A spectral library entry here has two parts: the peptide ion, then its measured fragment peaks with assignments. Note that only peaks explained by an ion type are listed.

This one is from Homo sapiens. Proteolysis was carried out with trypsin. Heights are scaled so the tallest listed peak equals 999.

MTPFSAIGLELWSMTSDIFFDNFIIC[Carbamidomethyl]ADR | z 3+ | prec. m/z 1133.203
120.081; 240 imm(F)
159.091; 97 imm(W)
175.118; 280 y1
290.147; 120 y2
361.180; 132 y3
403.199; 99 int PFSA
521.210; 598 y4
634.293; 599 y5
747.381; 291 y6
748.373; 242 b7
894.449; 240 y7
900.466; 99 b9-H2O
918.457; 128 b9
1008.492; 189 y8
1047.525; 141 b10
1123.525; 620 y9
1160.587; 107 b11
1270.591; 763 y10
1417.661; 999 y11
1833.828; 121 y15
Confidence: very high, 99%

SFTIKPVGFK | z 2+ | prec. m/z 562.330
120.081; 310 imm(F)
129.102; 388 y1-H2O
130.086; 169 y1-NH3
147.113; 217 y1
169.134; 35 int PV-CO
187.144; 118 int TI-CO
197.129; 42 int PV
207.113; 999 a2
215.139; 38 int TI
235.108; 261 b2
242.186; 35 int IK
254.151; 39 int PVG
294.182; 60 y2
318.146; 189 b3-H2O
325.224; 33 int KPV
336.156; 198 b3
351.204; 154 y3
382.246; 38 int KPVG
401.219; 96 int PVGF
431.230; 50 b4-H2O
450.274; 40 y4
547.324; 794 y5
675.420; 526 y6
788.504; 284 y7
871.542; 61 y8-H2O
889.550; 799 y8
1018.614; 36 y9-H2O
1036.625; 99 y9
Confidence: very high, 99%

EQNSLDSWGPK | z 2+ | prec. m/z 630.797
129.102; 393 y1-H2O
130.087; 139 y1-NH3
147.113; 235 y1
173.129; 174 int SL-CO
201.124; 137 int SL
240.098; 399 b2-H2O
244.166; 236 y2
258.106; 324 b2
301.187; 510 y3
574.296; 428 y5
689.322; 999 y6
802.414; 612 y7
889.430; 639 y8
986.474; 180 y9-NH3
1003.485; 763 y9
Confidence: very high, 99%